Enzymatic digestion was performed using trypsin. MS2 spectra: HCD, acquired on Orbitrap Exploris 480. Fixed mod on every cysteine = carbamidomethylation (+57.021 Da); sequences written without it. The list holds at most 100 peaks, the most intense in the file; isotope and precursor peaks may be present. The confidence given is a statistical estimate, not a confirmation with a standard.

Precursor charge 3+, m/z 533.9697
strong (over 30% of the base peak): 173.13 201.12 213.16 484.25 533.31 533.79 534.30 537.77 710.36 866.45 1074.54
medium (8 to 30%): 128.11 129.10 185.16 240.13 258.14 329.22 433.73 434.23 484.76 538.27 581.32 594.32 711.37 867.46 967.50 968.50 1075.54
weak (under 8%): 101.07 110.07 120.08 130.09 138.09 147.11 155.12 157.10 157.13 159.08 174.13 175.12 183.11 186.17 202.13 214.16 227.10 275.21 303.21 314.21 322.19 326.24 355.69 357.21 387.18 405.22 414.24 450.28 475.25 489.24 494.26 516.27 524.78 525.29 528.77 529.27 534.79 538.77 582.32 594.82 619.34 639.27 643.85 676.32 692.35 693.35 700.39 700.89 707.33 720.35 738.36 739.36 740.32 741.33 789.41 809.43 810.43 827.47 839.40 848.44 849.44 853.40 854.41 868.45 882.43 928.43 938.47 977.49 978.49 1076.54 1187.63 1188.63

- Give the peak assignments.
  101.07 -> imm Q, 129.10 -> y1-H2O, 130.09 -> y1-NH3, 147.11 -> y1, 173.13 -> a2, 174.13 -> a2 isotope, 183.11 -> b2-H2O, 201.12 -> b2, 202.13 -> b2 isotope, 258.14 -> y4-NH3 2+, 275.21 -> y2, 314.21 -> b3, 326.24 -> int IVI, 489.24 -> y8 2+, 528.77 -> y9-H2O 2+, 529.27 -> y9-H2O 2+ isotope, 537.77 -> y9 2+, 538.27 -> y9 2+ isotope, 538.77 -> y9 2+ 2nd isotope, 594.32 -> y10 2+, 594.82 -> y10 2+ isotope, 619.34 -> y5, 643.85 -> y11 2+, 700.39 -> y12 2+, 700.89 -> y12 2+ isotope, 848.44 -> y7, 977.49 -> y8, 978.49 -> y8 isotope, 1074.54 -> y9, 1075.54 -> y9 isotope, 1076.54 -> y9 2nd isotope, 1187.63 -> y10, 1188.63 -> y10 isotope

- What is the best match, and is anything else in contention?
  TVIVIPETQSQEKK - confident

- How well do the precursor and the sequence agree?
  The error is -0.4 ppm relative to the theoretical m/z of 533.9699.

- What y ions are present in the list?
  y1, y2, y5, y7, y8, y9, y10, y11 and y12.

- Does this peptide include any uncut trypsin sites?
  1 (after K13).

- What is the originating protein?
  Cysteine synthase (cysB, Q1MHT9, Rhizobium johnstonii), residues 90 to 103 (other genes whose proteins hold it: 18).